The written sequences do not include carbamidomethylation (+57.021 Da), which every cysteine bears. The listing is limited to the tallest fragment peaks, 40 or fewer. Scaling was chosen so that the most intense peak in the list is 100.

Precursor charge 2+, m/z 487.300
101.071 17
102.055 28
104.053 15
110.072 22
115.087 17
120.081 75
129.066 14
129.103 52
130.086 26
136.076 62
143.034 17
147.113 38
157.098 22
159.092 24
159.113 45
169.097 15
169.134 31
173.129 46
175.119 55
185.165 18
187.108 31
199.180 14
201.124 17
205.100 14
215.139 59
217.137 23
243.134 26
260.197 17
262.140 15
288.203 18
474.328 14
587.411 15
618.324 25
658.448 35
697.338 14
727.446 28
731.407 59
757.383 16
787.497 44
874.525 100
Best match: VSEALTLLK (secure, 99%)
Mods: none | Share of listed intensity explained: 38% | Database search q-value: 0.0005 | Protein: Proteasome subunit beta (Tb09.211.2590, Q38DP7) | Location: 105-113 | Measured neutral mass: 972.585 Da
Annotated peaks: 102.055: Imm-E | 129.103: y1-H2O | 130.086: y1-NH3 | 147.113: y1 | 159.113: a2 | 169.097: b2-H2O | 187.108: b2 | 260.197: y2 | 474.328: y4 | 587.411: y5 | 658.448: y6 | 787.497: y7 | 874.525: y8

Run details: Sample from Trypanosoma brucei. BioID streptavidin enrichment; short SDS-PAGE single band, reduction, alkylation, in-gel trypsin digest; nanoLC C18 108 min gradient on Q Exactive, positive mode, top-12 data-dependent HCD. Sample details: material: cells; time: bloodstream form. Proteolysis was carried out with trypsin. The mass spectrometer used for acquisition was Q Exactive. Fragment m/z values are singly charged equivalents where a charge could be assigned, and as recorded otherwise.